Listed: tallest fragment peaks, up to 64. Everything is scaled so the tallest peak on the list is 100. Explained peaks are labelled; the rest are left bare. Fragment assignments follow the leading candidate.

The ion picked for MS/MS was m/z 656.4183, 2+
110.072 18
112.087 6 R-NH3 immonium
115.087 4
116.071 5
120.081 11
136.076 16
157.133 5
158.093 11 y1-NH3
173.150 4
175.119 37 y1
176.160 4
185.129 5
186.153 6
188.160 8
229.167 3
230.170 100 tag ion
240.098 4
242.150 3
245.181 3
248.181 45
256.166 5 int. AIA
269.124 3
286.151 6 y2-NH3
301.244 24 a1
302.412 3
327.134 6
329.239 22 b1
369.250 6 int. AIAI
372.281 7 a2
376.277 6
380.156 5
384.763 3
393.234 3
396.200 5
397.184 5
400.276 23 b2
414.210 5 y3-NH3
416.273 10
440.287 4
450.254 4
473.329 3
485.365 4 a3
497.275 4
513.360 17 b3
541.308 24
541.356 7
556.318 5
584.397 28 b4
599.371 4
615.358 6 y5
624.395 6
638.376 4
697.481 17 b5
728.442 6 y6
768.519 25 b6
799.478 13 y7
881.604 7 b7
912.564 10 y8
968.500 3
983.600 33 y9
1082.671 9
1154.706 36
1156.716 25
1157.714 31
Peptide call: [TMT6plex]-VAIAIAIQQR
Probability correct: 0.99
PTMs: a TMT 6/10/11-plex tag on the N-terminus | Monoisotopic mass: 1310.8237 Da | Error: -1.3 ppm | Explained intensity: 53% | Bonds covered: 8 of 9 | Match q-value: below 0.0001 | Organism: Synechococcus elongatus | Precursor neutral mass: 1310.822 Da | Order taken from the database: none

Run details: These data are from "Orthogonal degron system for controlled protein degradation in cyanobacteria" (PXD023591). The sample was sourced from Synechococcus elongatus PCC 7942 = FACHB-805. Experimental condition: strain: PCC 7942; method: TMT labelling, nanoLC-MS/MS Q Exactive HF-X, HCD DDA; mixed conditions: uninduced, 2 h induced, 4 h induced degron system (3 replicates each). Proteins were subjected to digestion with trypsin.